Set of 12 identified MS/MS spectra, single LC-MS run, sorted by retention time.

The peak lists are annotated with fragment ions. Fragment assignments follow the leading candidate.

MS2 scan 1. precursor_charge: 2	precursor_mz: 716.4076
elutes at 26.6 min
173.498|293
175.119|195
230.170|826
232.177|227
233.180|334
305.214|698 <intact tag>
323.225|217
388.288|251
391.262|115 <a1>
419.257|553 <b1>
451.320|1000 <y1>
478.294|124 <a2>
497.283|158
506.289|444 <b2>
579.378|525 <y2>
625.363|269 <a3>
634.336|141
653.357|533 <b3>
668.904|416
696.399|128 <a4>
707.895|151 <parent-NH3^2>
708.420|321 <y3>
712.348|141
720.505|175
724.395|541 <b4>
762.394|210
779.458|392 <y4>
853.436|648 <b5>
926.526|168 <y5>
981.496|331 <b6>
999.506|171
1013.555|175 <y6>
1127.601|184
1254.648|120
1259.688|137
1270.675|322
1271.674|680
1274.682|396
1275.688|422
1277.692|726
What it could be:
  [TMTpro]-NSFAEQK[TMTpro] (confidence 99%)

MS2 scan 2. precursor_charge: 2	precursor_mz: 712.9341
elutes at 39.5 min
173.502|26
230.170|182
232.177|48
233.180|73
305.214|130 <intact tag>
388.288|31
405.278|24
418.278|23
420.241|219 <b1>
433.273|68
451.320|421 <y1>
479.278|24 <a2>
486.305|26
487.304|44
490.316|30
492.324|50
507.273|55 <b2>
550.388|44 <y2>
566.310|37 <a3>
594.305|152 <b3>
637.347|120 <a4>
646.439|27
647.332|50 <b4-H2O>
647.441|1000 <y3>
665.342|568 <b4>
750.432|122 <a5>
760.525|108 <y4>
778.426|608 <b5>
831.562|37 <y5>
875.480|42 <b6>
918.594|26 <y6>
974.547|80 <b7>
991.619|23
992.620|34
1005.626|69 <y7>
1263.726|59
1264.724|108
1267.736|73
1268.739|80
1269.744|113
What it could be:
  [TMTpro]-DSSALPVK[TMTpro] (confidence 99%)

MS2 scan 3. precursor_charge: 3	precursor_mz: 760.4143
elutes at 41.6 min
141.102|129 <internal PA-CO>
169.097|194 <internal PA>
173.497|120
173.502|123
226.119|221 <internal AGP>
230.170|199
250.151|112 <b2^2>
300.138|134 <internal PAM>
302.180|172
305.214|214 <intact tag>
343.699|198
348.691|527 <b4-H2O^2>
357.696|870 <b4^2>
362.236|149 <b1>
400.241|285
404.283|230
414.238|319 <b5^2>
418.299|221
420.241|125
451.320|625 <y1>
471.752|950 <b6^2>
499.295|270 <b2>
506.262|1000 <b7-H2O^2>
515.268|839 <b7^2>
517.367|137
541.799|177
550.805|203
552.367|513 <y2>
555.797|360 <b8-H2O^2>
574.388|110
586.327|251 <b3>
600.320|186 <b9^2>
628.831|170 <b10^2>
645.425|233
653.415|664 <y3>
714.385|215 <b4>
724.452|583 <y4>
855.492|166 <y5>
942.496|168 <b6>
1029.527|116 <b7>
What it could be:
  [TMTpro]-GHSQIDSVAGPAMATTK[TMTpro] (confidence 99%)

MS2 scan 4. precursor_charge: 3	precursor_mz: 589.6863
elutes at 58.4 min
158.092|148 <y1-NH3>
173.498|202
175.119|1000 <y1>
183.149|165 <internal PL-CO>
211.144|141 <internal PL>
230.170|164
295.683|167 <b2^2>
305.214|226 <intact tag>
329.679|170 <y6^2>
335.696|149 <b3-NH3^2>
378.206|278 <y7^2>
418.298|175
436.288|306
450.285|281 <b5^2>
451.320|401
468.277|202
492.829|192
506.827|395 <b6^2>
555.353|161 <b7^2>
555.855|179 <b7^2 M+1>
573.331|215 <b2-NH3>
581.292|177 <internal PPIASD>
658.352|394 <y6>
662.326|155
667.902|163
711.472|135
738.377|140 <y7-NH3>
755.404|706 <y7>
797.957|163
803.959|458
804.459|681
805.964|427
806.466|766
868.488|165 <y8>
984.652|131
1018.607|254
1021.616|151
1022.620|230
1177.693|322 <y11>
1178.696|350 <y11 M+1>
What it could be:
  [TMTpro]-ERPLVIPPIASDR (confidence 90%)

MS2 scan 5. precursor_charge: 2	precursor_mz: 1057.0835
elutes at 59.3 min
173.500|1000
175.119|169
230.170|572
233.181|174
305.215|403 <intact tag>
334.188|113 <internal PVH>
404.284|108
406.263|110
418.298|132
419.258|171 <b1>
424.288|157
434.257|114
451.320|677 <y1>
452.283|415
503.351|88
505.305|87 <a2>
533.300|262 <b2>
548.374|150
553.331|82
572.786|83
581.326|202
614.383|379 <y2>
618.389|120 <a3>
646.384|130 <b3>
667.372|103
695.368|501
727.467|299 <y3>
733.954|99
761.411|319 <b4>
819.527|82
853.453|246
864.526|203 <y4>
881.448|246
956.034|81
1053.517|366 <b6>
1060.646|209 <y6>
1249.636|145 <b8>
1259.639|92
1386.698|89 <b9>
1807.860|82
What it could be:
  [TMTpro]-NNIDYEPVHLYK[TMTpro] (confidence 99%)

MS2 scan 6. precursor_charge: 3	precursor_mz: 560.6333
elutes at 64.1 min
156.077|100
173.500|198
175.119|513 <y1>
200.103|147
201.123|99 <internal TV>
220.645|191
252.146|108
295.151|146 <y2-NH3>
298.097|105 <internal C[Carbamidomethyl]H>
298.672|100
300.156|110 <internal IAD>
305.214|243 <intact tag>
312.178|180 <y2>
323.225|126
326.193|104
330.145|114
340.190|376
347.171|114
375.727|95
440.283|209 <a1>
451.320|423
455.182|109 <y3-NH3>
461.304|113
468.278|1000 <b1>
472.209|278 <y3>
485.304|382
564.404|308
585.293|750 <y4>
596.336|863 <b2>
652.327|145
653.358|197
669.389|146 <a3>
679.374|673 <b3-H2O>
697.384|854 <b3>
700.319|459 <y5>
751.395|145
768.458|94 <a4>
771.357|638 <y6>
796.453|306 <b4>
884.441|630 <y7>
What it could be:
  [TMTpro]-YQTVIADIC[Carbamidomethyl]HR (confidence 99%)

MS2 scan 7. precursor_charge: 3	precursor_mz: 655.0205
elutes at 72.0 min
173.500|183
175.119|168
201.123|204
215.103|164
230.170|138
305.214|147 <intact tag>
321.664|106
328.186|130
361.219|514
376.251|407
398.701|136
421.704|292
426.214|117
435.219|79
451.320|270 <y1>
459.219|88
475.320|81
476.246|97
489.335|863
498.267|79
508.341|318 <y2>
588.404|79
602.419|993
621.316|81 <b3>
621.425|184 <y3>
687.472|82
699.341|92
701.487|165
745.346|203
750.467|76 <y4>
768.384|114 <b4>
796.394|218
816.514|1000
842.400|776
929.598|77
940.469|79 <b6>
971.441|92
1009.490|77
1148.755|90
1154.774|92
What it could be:
  [TMTpro]-NDSFTAC[Carbamidomethyl]IELGK[TMTpro] (confidence 90%)

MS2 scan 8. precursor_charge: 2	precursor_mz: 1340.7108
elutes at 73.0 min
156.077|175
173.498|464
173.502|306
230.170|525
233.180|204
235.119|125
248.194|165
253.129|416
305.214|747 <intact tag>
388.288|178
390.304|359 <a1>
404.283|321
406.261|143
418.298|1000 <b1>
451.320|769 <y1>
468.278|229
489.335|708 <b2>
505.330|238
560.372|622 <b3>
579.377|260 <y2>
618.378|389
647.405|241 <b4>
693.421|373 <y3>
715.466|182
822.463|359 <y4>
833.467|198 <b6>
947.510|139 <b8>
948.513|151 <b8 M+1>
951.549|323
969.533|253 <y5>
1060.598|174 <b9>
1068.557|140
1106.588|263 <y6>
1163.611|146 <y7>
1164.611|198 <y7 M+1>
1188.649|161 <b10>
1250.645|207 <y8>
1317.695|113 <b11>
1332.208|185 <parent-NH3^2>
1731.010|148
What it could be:
  [TMTpro]-LAASGEGGLQELSGHFENQK[TMTpro] (confidence 99%)

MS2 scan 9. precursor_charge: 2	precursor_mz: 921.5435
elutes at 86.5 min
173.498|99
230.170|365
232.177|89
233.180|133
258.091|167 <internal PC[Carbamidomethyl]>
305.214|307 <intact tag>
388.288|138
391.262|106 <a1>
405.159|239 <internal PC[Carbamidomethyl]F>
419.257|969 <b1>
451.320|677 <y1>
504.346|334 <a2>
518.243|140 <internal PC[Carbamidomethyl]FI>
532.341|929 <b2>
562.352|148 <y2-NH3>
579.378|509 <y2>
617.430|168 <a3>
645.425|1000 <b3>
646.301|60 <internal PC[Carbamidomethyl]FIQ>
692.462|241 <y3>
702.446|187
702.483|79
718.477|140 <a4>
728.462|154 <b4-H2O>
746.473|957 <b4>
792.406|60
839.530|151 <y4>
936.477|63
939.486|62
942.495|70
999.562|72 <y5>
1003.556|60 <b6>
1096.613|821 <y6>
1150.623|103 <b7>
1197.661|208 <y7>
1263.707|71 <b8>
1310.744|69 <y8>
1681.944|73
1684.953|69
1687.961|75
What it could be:
  [TMTpro]-NLLTPC[Carbamidomethyl]FIQK[TMTpro] (confidence 99%)

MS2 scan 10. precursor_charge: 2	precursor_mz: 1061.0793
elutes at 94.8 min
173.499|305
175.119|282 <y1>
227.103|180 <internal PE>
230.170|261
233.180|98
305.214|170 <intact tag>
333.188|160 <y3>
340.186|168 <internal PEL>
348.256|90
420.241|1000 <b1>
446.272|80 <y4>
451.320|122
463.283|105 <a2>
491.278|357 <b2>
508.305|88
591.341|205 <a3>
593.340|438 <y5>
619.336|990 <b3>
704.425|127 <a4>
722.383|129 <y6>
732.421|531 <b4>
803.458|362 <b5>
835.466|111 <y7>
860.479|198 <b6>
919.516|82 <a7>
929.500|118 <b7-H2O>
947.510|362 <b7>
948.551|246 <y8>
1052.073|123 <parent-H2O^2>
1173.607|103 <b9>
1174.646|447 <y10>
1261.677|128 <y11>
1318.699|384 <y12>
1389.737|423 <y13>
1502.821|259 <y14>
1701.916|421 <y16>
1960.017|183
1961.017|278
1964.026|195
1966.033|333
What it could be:
  [TMTpro]-DAQLAGSPELLEFLGTR (confidence 99%)

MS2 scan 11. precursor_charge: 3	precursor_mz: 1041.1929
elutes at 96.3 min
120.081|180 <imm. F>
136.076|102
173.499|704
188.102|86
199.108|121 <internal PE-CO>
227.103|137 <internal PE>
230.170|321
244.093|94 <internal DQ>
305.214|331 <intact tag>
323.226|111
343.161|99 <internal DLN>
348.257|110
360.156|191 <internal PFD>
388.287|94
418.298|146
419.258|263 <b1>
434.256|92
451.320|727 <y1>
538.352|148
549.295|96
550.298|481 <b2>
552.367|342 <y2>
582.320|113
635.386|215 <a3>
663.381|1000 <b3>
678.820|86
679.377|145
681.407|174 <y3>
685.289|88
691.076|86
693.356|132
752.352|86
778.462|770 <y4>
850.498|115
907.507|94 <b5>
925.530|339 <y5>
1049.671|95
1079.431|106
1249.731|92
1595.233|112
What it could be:
  [TMTpro]-NMIPFDQM[Oxidation]TIDDLNEVFPETK[TMTpro] (confidence 90%)

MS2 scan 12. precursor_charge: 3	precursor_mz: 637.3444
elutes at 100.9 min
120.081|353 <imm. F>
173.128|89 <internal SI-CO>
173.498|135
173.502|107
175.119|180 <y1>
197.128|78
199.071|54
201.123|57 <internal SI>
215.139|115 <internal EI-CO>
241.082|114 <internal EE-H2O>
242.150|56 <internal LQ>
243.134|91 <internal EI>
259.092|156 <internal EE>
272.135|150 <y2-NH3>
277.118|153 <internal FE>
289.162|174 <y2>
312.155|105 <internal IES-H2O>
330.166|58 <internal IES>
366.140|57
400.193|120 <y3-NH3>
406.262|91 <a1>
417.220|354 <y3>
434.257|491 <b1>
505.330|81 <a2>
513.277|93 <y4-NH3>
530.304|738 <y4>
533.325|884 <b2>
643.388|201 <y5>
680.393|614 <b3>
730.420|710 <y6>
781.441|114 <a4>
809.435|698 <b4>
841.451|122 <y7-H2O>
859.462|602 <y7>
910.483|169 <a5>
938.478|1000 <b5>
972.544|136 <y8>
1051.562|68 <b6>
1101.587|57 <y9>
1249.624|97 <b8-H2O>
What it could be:
  [TMTpro]-EVFEEIESILQNR (confidence 99%)

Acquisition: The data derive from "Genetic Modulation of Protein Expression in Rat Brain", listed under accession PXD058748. Organism: Rattus norvegicus. Sample details: material: whole brain. The proteins had been digested by trypsin. MS instrument: Orbitrap Fusion | fragmentation: HCD.